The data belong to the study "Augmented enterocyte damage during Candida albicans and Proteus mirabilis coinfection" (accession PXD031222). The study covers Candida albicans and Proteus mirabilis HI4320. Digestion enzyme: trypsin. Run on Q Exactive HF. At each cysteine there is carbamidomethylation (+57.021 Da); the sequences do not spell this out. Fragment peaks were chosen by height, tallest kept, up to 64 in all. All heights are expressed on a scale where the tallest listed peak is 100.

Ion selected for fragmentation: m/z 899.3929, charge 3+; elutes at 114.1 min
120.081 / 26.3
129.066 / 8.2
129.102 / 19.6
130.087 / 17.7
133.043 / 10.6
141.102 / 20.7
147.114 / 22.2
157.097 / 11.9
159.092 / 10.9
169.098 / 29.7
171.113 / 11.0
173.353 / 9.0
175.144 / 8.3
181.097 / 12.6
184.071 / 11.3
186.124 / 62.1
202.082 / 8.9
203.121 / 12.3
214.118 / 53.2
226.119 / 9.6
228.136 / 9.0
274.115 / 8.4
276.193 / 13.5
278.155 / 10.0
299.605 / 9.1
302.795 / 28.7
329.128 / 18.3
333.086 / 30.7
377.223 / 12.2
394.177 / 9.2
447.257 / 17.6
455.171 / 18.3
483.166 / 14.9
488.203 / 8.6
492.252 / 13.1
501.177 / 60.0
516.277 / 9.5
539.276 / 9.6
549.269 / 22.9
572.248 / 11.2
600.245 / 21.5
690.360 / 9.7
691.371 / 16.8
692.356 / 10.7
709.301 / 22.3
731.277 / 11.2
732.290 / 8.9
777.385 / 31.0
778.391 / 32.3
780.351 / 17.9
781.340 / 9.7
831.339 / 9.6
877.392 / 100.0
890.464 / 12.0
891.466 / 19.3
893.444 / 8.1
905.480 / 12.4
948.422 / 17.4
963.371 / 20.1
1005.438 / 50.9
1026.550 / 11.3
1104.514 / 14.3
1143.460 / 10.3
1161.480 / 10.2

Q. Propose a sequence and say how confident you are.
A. {"NVGSFDNNDPTVGSGMVGAPACGDVMK": "99%"}

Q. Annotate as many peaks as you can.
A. 877.392 is y8, 186.124 is a2, 501.177 is internal-PACGD, 214.118 is b2, 1005.438 is y10, 333.086 is internal-CGD, 169.098 is internal-AP, 120.081 is immonium F, 549.269 is y5, 709.301 is y6, 147.114 is y1, 600.245 is internal-PACGDV, 141.102 is internal-AP-CO, 963.371 is b9, 129.102 is y1-H2O, 329.128 is internal-PAC, 780.351 is y7, 130.087 is y1-NH3, 948.422 is y9, 1104.514 is y11, 492.252 is y4, 377.223 is y3, 157.097 is internal-VG, 184.071 is internal-GSG-H2O, 133.043 is immonium C(cam), 1143.460 is b11-H2O, 1161.480 is b11, 278.155 is y2, 831.339 is b8-NH3, 226.119 is internal-GAP, 228.136 is internal-VGA, 202.082 is internal-GSG, 129.066 is internal-GA

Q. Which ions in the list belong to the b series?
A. b2, b9 and b11.

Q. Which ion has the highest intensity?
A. The peak at m/z 877.392 belongs to y8, i.e. the last 8 residues (PACGDVMK), charge 1+.

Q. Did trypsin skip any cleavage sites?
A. None were missed.

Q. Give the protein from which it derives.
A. Iron-sulfur cluster assembly scaffold protein IscU (iscU, B4EZU7, Proteus mirabilis), residues 16 to 42.